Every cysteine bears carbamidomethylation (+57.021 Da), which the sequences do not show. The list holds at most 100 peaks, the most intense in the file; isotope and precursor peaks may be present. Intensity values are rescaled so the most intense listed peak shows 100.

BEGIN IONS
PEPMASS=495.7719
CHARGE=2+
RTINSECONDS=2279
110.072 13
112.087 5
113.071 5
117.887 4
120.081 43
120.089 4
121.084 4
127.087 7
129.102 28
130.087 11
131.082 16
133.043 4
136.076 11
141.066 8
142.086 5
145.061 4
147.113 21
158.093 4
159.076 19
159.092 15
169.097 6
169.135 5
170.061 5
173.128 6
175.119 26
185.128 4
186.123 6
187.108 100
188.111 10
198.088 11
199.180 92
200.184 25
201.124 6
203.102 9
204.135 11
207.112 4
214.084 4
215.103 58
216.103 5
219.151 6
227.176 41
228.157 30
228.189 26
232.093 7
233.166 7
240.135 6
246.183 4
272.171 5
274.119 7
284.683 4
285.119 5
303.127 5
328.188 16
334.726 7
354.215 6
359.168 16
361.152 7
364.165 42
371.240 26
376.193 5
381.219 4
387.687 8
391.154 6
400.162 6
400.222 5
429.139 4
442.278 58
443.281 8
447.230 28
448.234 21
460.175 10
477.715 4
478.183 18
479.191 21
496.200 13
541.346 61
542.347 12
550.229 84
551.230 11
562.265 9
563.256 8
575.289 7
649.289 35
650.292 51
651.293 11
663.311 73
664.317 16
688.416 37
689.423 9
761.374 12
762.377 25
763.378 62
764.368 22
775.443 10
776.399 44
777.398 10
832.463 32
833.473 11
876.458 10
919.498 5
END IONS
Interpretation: ASGSFVAPVR (99%)
Mods: none; Chemical formula: C44H71N13O13; Calculated monoisotopic mass: 989.5294 Da; Bond coverage: 8 of 9; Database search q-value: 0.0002; From protein: Cerebellin-3 (CBLN3, Q6UW01); Position in protein: 112-121; Protein's organism: Homo sapiens; Precursor neutral mass: 989.529 Da; Residues whose order the peaks leave open: P8-V9
Peak identities: 112.09 imm. R-NH3, 120.08 imm. F, 121.08 imm. F M+1, 131.08 a2, 141.07 b2-H2O, 158.09 y1-NH3, 159.08 b2, 175.12 y1, 198.09 b3-H2O, 214.08 internal SGS-H2O, 232.09 internal SGS, 285.12 b4-H2O, 303.13 b4, 354.22 y3-NH3, 371.24 y3, 442.28 y4, 443.28 y4 M+1, 541.35 y5, 542.35 y5 M+1, 688.42 y6, 689.42 y6 M+1, 775.44 y7, 832.46 y8, 833.47 y8 M+1, 919.50 y9
Probable second peptide in the scan: DVIIADCGK, charge 2, m/z 495.75; its peaks: 147.11 y1, 204.14 y2, 215.10 b2, 328.19 b3, 364.17 y3, 479.19 y4, 550.23 y5, 663.31 y6, 776.40 y7

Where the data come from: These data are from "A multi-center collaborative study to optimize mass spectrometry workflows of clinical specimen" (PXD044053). The sample was taken from Homo sapiens. enzyme=trypsin. Fragmentation mode: HCD.